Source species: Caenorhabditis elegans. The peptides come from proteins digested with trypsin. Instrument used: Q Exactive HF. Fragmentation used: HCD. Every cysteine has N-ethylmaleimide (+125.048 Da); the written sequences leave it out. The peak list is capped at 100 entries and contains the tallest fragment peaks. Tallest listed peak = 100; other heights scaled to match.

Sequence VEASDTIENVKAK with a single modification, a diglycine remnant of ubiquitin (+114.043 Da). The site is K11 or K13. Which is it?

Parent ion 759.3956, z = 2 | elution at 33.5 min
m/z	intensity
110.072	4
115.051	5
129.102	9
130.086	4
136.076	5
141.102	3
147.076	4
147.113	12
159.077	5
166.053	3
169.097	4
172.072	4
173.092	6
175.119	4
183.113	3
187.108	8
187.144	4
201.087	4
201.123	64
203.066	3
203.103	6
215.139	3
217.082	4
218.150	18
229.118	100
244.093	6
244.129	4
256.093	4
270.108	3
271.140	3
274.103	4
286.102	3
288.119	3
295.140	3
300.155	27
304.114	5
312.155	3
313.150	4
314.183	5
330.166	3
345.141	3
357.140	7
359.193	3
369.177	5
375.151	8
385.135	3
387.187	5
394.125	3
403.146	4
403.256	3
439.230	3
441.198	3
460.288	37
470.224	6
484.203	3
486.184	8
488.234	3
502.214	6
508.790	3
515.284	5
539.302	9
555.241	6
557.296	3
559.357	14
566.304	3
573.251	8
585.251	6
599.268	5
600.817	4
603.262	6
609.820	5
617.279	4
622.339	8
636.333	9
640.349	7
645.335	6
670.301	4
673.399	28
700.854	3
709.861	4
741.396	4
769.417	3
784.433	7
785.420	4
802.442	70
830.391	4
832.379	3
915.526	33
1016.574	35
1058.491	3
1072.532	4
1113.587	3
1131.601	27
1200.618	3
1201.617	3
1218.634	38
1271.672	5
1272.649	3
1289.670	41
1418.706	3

Compatible with y1 at 147.113 and y2 at 218.150: K11. Not compatible: K13. The peptide is VEASDTIENVK(+114.04)AK; the site is K11.

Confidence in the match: 0.99
Annotated peaks: 129.102 is y1-H2O | 130.086 is y1-NH3 | 147.113 is y1 | 159.077 is int(AS) | 173.092 is int(EA-CO) | 187.144 is int(TI-CO) | 201.087 is int(EA) | 201.123 is a2 | 203.066 is int(SD) | 215.139 is int(TI) | 217.082 is int(DT) | 218.150 is y2 | 229.118 is b2 | 244.093 is int(EN) | 256.093 is int(ASD-H2O) | 270.108 is int(EAS-H2O) | 274.103 is int(ASD) | 286.102 is int(SDT-H2O) | 288.119 is int(EAS) | 300.155 is b3 | 304.114 is int(SDT) | 312.155 is int(DTI-H2O) | 314.183 is int(K(+114.04)A) | 330.166 is int(DTI) | 359.193 is a4 | 369.177 is b4-H2O | 375.151 is int(ASDT) | 387.187 is b4 | 403.146 is int(EASD) | 460.288 is y3 | 484.203 is b5-H2O | 502.214 is b5 | 508.790 is y8²⁺ | 557.296 is y9-H2O²⁺ | 559.357 is y4 | 566.304 is y9²⁺ | 585.251 is b6-H2O | 600.817 is y10-H2O²⁺ | 603.262 is b6 | 609.820 is y10²⁺ | 636.333 is y11-H2O²⁺ | 645.335 is y11²⁺ | 673.399 is y5 | 700.854 is y12-H2O²⁺ | 709.861 is y12²⁺ | 784.433 is y6-H2O | 785.420 is y6-NH3 | 802.442 is y6 | 915.526 is y7 | 1016.574 is y8 | 1058.491 is b10 | 1113.587 is y9-H2O | 1131.601 is y9 | 1200.618 is y10-H2O | 1201.617 is y10-NH3 | 1218.634 is y10 | 1272.649 is y11-NH3 | 1289.670 is y11 | 1418.706 is y12